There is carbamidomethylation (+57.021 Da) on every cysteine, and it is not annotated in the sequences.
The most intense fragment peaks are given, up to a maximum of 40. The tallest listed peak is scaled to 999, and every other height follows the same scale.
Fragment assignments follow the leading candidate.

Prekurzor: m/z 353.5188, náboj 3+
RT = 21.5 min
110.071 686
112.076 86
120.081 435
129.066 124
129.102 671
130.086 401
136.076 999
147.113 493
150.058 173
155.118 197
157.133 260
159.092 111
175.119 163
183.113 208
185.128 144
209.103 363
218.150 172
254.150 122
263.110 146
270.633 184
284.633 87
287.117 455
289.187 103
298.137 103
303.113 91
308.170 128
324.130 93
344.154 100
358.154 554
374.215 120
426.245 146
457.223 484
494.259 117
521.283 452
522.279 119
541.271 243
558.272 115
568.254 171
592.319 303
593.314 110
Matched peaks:
m/z 129.102: y1-18
m/z 130.086: y1-17
m/z 136.076: immonium Y
m/z 147.113: y1
m/z 159.092: immonium W
m/z 218.150: y2
m/z 494.259: y7(2+)
Sequence: AYRTWYAK
Est. probability: 90%
Molecular formula: C51H71N13O12
Theoretical neutral mass: 1057.5345 Da
Precursor mass error: +0.1 ppm
Share of listed intensity explained: 29%
Backbone bonds with an ion: 3 of 7
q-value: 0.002
Precursor neutral mass: 1057.535 Da
Residues whose order the peaks leave open: Y2-Y6

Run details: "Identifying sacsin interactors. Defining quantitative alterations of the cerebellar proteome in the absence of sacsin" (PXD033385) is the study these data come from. Species in the dataset: Homo sapiens and Mus musculus. Sample details: strain: C57BL/6; material: cerebellum; genotype: Sacs knockout; extract: whole tissue lysate (8 M urea); method: Orbitrap Exploris 480. Digestion of the proteins employed trypsin. These are HCD spectra.